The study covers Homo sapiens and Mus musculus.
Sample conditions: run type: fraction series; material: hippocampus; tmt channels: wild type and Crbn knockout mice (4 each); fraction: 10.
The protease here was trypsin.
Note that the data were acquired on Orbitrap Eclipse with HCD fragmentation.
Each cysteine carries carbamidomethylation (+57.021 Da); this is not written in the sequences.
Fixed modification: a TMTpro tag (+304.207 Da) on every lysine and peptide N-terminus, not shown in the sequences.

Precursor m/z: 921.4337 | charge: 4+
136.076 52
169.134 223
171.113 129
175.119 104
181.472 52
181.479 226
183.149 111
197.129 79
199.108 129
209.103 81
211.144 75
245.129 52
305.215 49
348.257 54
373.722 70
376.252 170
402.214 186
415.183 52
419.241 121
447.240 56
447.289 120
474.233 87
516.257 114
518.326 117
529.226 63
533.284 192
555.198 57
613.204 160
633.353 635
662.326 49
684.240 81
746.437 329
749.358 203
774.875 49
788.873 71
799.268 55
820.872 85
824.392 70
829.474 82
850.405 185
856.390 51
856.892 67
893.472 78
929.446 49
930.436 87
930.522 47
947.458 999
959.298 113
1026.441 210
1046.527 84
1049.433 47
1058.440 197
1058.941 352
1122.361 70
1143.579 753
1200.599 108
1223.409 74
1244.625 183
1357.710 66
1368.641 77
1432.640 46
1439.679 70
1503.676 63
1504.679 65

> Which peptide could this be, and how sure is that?
AAADLM[Oxidation]TYCDAHACEDPLITPVPTSENPFR, 99%

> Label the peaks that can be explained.
y(8) 947.458, y(10) 1143.579, b(4) 633.353, b(16) 2+ isotope 1058.941, b(5) 746.437, int(PV-CO) 169.134, y(6) 749.358, b(16) 2+ 1058.440, y(4) 533.284, y(3)-NH3 402.214, y(7) 850.405, y(11) 1244.625, b(1) 376.252, int(TP) 199.108, int(TP-CO) 171.113, y(3) 419.241, b(2) 447.289, b(3) 518.326, y(4)-NH3 516.257, int(PL-CO) 183.149, y(1) 175.119, y(8) 2+ 474.233, y(8)-NH3 930.436, b(12) 2+ 820.872, y(9) 1046.527, b(6)-CH4SO 829.474, int(AH) 209.103, int(PV) 197.129, b(6) 893.472, b(22) 2+ 1368.641, int(PL) 211.144, b(11)-CH4SO 1439.679, b(13) 2+ isotope 856.892, y(12) 1357.710, b(11) isotope 1504.679, int(PTSEN) 529.226, b(11) 1503.676, a(1) 348.257, int(PF) 245.129, int(PTSE) 415.183, Imm-Y 136.076, b(13) 2+ 856.390, y(8)-H2O 929.446, y(5) 662.326, intact tag 305.215, b(7)-CH4SO 930.522, b(16)-H2O 2+ 1049.433, b(10) 1432.640